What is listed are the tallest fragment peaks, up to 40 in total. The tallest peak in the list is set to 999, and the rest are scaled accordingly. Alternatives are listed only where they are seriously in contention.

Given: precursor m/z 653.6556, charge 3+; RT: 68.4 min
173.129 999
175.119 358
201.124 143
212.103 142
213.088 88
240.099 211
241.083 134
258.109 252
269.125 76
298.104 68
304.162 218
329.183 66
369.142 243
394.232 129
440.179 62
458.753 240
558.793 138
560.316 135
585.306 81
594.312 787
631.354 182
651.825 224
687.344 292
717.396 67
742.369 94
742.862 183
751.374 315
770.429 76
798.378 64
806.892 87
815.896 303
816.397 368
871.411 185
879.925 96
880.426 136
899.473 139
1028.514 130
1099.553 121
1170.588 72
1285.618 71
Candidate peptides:
  SLQEQADAAEERAGSLQR | 99%
Mods: none
Elemental formula: C78H131N27O32
Monoisotopic mass: 1957.9453 Da
Mass error: -0.2 ppm
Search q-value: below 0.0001
Organism: Mus musculus
Precursor neutral mass: 1957.945 Da
Order not fixed by the main ion series: S1-L2, A9-E10, G14-Q17
Peak annotations: 173.129 -> a2 | 175.119 -> y1 | 201.124 -> b2 | 240.099 -> internal-QE-H2O | 258.109 -> internal-QE | 329.183 -> b3 | 394.232 -> y7(2+) | 458.753 -> y8(2+) | 558.793 -> y10(2+) | 560.316 -> y5 | 585.306 -> y11-H2O(2+) | 594.312 -> y11(2+) | 631.354 -> y6 | 651.825 -> y12(2+) | 687.344 -> y13(2+) | 742.369 -> y14-H2O(2+) | 742.862 -> y14-NH3(2+) | 751.374 -> y14(2+) | 770.429 -> y7-NH3 | 806.892 -> y15-H2O(2+) | 815.896 -> y15(2+) | 816.397 -> y15(2+) M+1 | 871.411 -> y16-NH3(2+) | 879.925 -> y16(2+) | 880.426 -> y16(2+) M+1 | 899.473 -> y8-NH3 | 1028.514 -> y9-NH3 | 1099.553 -> y10-NH3 | 1170.588 -> y11-NH3 | 1285.618 -> y12-NH3

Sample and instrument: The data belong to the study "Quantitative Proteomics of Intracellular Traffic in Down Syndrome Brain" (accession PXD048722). The specimen is from Mus musculus. The peptides result from digestion with trypsin. Instrument | Orbitrap Fusion.